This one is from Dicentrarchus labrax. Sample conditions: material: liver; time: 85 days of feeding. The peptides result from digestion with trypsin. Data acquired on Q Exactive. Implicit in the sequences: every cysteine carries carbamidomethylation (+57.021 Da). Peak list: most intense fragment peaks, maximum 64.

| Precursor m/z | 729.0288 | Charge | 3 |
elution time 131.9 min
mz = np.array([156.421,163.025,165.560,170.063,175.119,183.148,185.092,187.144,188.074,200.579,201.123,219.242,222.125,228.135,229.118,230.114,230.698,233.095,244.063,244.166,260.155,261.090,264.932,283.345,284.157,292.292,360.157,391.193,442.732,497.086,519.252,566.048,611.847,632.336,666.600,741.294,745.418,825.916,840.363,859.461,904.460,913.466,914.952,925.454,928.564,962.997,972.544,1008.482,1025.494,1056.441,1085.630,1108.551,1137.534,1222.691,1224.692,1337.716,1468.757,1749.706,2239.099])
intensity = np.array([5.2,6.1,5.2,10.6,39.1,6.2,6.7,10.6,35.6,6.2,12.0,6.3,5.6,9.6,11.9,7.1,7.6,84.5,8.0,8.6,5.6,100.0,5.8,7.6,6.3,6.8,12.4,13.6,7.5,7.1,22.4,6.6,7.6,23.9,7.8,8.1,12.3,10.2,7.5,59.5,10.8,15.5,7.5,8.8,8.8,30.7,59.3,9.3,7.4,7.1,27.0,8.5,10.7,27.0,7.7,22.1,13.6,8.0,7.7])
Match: MEVGTQAMDHLINILQTDR (very high)
Modifications: none
Theoretical neutral mass: 2184.0667 Da
Error: -1.0 ppm
Explained intensity: 68%
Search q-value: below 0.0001
Protein match: General vesicular transport factor p115 (uso1, A0A8C4F3K7)
Organism: Dicentrarchus labrax
Measured neutral mass: 2184.065 Da
Stretches of unproven order: M1-E2, G4-A7, T17-D18
Matched peaks: b2 261.09; a2 233.10; y7 859.46; y8 972.54; y1 175.12; y17^2+ 963.00; y10 1222.69; y9 1085.63; y5 632.34; y4 519.25; y11 1337.72; y16^2+ 913.47; y12 1468.76; y3 391.19; b3 360.16; y6 745.42; internal EV-CO 201.12; internal EV 229.12; y16-H2O^2+ 904.46; y14-NH3^2+ 825.92; internal IN 228.14; y10^2+ 611.85; internal TQ 230.11